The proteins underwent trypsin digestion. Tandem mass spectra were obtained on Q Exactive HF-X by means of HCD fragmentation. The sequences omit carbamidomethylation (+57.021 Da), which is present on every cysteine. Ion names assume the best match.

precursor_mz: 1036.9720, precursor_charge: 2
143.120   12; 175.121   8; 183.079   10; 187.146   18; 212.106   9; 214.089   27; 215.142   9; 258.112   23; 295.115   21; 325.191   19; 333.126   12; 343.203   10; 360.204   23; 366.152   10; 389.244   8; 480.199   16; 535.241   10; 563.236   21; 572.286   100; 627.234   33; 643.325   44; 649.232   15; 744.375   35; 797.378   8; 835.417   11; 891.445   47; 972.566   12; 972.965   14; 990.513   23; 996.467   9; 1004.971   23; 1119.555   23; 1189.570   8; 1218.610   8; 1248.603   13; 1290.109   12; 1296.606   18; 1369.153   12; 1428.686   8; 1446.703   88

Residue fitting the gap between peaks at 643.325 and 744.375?
That is a gap of 101.050, so it matches threonine (T) (residue mass 101.048).

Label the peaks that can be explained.
ion	m/z
y1	175.121
b2	295.115
int(M[Oxidation]AN)	333.126
y3	360.204
b3	366.152
b4	480.199
b5-CH4SO	563.236
y5	572.286
b5	627.234
y6	643.325
y7	744.375
y14²⁺	797.378
y8	891.445
y9	990.513
parent-CH4SO²⁺	1004.971
y10	1119.555
y11	1248.603
y13-H2O	1428.686
y13	1446.703

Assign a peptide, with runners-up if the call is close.
FM[Oxidation]ANM[Oxidation]PTEEVFTAPDANR
Estimated confidence: 0.99
Alternative assignments: none

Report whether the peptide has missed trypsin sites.
Count: 0.

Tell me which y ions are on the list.
y1, y3, y5, y6, y7, y8, y9, y10, y11, y13 and y14.